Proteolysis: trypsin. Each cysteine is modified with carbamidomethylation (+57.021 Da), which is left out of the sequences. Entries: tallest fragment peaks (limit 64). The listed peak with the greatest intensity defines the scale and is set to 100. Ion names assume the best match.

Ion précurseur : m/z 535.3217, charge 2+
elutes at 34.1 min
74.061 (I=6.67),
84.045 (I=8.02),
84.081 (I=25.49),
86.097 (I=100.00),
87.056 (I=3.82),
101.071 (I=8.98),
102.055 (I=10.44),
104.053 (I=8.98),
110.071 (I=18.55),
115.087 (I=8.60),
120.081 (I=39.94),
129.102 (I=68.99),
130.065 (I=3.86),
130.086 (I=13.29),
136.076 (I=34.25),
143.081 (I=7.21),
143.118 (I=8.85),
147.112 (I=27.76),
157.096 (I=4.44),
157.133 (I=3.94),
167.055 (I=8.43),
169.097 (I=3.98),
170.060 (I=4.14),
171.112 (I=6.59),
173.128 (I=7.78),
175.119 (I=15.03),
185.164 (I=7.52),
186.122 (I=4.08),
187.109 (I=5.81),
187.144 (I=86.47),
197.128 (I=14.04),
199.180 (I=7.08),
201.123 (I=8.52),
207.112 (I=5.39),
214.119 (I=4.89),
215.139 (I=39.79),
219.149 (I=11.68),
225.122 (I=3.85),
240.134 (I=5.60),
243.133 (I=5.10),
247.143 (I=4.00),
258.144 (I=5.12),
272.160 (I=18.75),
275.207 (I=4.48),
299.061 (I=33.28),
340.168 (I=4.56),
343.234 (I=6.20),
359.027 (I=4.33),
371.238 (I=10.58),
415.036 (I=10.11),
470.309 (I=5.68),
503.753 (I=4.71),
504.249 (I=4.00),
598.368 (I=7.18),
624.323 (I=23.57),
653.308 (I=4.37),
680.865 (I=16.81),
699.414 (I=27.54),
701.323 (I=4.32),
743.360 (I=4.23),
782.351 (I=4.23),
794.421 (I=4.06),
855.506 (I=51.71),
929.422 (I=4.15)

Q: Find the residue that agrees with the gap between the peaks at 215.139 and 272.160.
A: Measured gap 57.021 versus residue mass 57.021: a match to glycine (G).

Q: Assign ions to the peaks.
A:
ion	m/z
a1	74.06
immonium Q-NH3	84.05
immonium L/I	86.10
immonium Q	101.07
internal-GV-CO	129.10
internal-LG-CO	143.12
internal-GV	157.10
internal-LG	171.11
internal-VT-CO	173.13
y1	175.12
a2	187.14
b2-H2O	197.13
internal-VT	201.12
b2	215.14
internal-GVT-H2O	240.13
internal-GVT	258.14
b3	272.16
y3	371.24
y4	470.31
y5	598.37
y8	855.51

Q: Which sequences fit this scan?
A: TLGVTQVPVR
Posterior probability: 0.99
Other candidates: none in contention

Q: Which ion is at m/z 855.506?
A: m/z 855.506 represents y8, namely the last 8 residues (GVTQVPVR), charge 1+.

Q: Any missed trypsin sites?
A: No missed cleavages.